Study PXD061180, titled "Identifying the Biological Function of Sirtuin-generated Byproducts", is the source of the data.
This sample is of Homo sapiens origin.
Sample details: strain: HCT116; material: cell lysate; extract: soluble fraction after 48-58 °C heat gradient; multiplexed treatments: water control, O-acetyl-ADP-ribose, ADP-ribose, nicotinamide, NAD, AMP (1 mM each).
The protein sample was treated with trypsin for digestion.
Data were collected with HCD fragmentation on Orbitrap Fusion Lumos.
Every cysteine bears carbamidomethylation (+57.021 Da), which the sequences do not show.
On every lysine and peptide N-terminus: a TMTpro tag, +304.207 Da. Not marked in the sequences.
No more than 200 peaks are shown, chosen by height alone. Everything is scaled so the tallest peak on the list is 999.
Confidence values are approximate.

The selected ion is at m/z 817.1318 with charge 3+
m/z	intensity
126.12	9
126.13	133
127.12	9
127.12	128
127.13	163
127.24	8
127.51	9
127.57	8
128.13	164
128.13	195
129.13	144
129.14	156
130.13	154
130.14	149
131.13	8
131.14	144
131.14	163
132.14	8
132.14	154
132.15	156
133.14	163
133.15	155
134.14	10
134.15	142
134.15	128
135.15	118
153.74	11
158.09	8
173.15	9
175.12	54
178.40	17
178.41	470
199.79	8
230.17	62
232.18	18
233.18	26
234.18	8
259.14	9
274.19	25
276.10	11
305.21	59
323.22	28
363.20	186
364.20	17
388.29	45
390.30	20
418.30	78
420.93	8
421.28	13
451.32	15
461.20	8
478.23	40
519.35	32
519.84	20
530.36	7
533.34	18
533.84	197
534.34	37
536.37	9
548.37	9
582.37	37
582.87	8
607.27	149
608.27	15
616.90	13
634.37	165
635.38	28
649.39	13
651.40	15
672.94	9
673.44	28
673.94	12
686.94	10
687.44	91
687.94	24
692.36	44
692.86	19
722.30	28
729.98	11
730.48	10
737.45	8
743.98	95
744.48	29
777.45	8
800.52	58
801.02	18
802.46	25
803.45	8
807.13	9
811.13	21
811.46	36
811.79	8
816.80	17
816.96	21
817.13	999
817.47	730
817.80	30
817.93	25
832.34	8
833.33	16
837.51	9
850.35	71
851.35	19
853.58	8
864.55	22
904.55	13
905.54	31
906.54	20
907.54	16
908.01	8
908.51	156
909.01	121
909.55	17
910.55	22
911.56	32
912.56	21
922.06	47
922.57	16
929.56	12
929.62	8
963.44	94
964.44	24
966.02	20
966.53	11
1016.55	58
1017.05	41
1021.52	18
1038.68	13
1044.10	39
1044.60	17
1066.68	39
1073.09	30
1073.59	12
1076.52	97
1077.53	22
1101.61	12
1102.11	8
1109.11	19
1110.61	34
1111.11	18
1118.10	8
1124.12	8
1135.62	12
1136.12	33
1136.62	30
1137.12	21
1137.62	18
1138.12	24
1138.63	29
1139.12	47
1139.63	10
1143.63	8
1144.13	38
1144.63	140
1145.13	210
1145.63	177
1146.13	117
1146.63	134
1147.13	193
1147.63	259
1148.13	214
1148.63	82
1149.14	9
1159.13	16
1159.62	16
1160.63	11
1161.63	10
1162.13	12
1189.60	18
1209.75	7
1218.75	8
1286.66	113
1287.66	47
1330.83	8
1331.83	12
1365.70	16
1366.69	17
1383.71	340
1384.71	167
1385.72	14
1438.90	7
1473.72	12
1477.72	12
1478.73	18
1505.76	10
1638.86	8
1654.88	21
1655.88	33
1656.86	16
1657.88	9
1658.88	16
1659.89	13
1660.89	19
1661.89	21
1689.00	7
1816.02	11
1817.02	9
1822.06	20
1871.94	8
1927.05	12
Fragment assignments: 175.12: y1 | 363.20: y3 | 478.23: y4 | 607.27: y5 | 722.30: y6 | 850.35: y7 | 963.44: y8 | 1076.52: y9 | 1189.60: y10 | 1286.66: y11 | 1383.71: y12 | 692.36: y12^2+ | 1816.02: y13 | 908.51: y13^2+ | 966.02: y14^2+ | 1016.55: y15^2+ | 418.30: b1 | 519.35: b2 | 634.37: b3 | 1066.68: b4 | 533.84: b4^2+ | 582.37: b5^2+ | 687.44: b7^2+ | 743.98: b8^2+ | 800.52: b9^2+ | 864.55: b10^2+ | 922.06: b11^2+ | 1044.10: b13^2+ | 158.09: y1-17 | 259.14: y2-17 | 461.20: y4-17 | 832.34: y7-18 | 833.33: y7-17 | 1365.70: y12-18 | 1366.69: y12-17 | 390.30: a1 | 1038.68: a4 | 811.13: precursor-18^3+ | 811.46: precursor-17^3+ | 817.13: precursor^3+ | 421.28: int. PPLL | 530.36: int. KP | 649.39: int. TDK | 305.21: intact tag | 126.12: reporter ion | 126.13: reporter ion | 127.12: reporter ion | 127.12: reporter ion | 127.13: reporter ion | 128.13: reporter ion | 128.13: reporter ion | 129.13: reporter ion | 129.14: reporter ion | 130.13: reporter ion | 130.14: reporter ion | 131.13: reporter ion | 131.14: reporter ion | 131.14: reporter ion | 132.14: reporter ion | 132.14: reporter ion | 132.15: reporter ion | 133.14: reporter ion | 133.15: reporter ion | 134.14: reporter ion | 134.15: reporter ion | 134.15: reporter ion | 135.15: reporter ion | 364.20: y3 isotope | 534.34: b4^2+ isotope | 582.87: b5^2+ isotope | 608.27: y5 isotope | 635.38: b3 isotope | 687.94: b7^2+ isotope | 692.86: y12^2+ isotope | 744.48: b8^2+ isotope | 801.02: b9^2+ isotope | 811.79: precursor-17^3+ isotope | 817.47: precursor^3+ isotope | 817.80: precursor^3+ 2nd isotope | 851.35: y7 isotope | 909.01: y13^2+ isotope | 922.57: b11^2+ isotope | 964.44: y8 isotope | 966.53: y14^2+ isotope | 1017.05: y15^2+ isotope | 1044.60: b13^2+ isotope | 1077.53: y9 isotope | 1287.66: y11 isotope | 1384.71: y12 isotope | 1385.72: y12 2nd isotope | 1817.02: y13 isotope
Peptide: LTDKPPLLIQDEDSTR
Estimated probability: 0.99
Formula: C95[13C]14H183N23[15N]4O35
Theoretical neutral mass: 2448.3721 Da
Intensity explained: 68%
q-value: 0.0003
Source protein: Protein Shroom2 (SHROOM2, Q13796)
Residues whose order the peaks leave open: S14-T15